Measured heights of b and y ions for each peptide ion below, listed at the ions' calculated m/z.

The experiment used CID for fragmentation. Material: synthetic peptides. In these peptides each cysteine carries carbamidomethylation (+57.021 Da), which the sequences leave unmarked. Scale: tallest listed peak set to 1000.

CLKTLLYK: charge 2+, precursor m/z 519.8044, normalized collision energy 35
* 147.113,24 y1+
* 252.136,8 b4++
* 274.122,209 b2+
* 310.176,459 y2+
* 319.200,3 y5++
* 365.220,40 b6++
* 383.247,97 y6++
* 402.217,119 b3+
* 423.260,238 y3+
* 439.789,131 y7++
* 446.752,120 b7++
* 503.265,337 b4+
* 536.344,142 y4+
* 616.349,214 b5+
* 637.392,570 y5+
* 729.433,681 b6+
* 765.487,1000 y6+
* 878.571,44 y7+
* 892.496,563 b7+

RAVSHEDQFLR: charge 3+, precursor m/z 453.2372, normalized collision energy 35
* 164.111,1 b3++
* 175.119,139 y1+
* 228.146,16 b2+
* 276.156,646 b5++
* 282.169,11 y4++
* 288.203,132 y2+
* 327.214,266 b3+
* 339.682,7 y5++
* 340.677,682 b6++
* 398.191,1000 b7++
* 404.203,25 y6++
* 414.246,366 b4+
* 435.271,301 y3+
* 462.220,272 b8++
* 472.733,126 y7++
* 516.249,26 y8++
* 535.754,288 b9++
* 551.305,446 b5+
* 563.330,487 y4+
* 565.783,35 y9++
* 592.296,114 b10++
* 601.302,73 y10++
* 678.357,822 y5+
* 680.347,40 b6+
* 795.374,31 b7+
* 807.400,573 y6+
* 923.433,4 b8+
* 944.458,6 y7+
* 1031.490,10 y8+
* 1070.501,7 b9+

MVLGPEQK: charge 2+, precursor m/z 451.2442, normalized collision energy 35
* 147.113,4 y1+
* 231.116,376 b2+
* 251.137,3 y4++
* 275.171,18 y2+
* 336.190,231 y6++
* 344.200,145 b3+
* 385.724,15 y7++
* 401.222,41 b4+
* 404.214,1 y3+
* 498.274,2 b5+
* 501.267,86 y4+
* 558.288,407 y5+
* 627.317,20 b6+
* 671.372,1000 y6+
* 755.376,21 b7+
* 770.441,57 y7+

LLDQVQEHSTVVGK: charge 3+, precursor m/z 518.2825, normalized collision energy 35
* 147.113,1 y1+
* 204.134,3 y2+
* 227.175,58 b2+
* 252.163,1 y5++
* 295.679,1 y6++
* 303.203,3 y3+
* 342.202,11 b3+
* 364.208,4 y7++
* 402.271,2 y4+
* 428.730,6 y8++
* 470.261,9 b4+
* 482.248,3 b8++
* 492.759,21 y9++
* 503.319,6 y5+
* 525.764,1 b9++
* 542.293,33 y10++
* 569.329,6 b5+
* 590.351,4 y6+
* 606.323,59 y11++
* 625.822,2 b11++
* 663.836,1000 y12++
* 675.357,1 b12++
* 697.388,1 b6+
* 703.867,1 b13++
* 720.378,115 y13++
* 727.410,3 y7+
* 826.430,1 b7+
* 856.452,2 y8+
* 984.511,3 y9+
* 1083.579,1 y10+
* 1250.638,1 b11+

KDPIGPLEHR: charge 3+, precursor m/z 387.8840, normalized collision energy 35
* 156.593,75 y2++
* 171.095,5 b3++
* 175.119,89 y1+
* 221.114,20 y3++
* 244.129,111 b2+
* 256.147,13 b5++
* 277.656,11 y4++
* 304.674,83 b6++
* 312.178,238 y2+
* 326.182,341 y5++
* 341.182,19 b3+
* 354.693,414 y6++
* 361.216,27 b7++
* 411.235,83 y7++
* 425.737,16 b8++
* 441.220,476 y3+
* 454.266,91 b4+
* 459.761,1000 y8++
* 494.267,180 b9++
* 511.287,358 b5+
* 517.275,352 y9++
* 554.305,185 y4+
* 608.340,38 b6+
* 651.357,94 y5+
* 708.379,244 y6+
* 721.424,25 b7+
* 821.463,21 y7+
* 850.467,16 b8+
* 918.516,1 y8+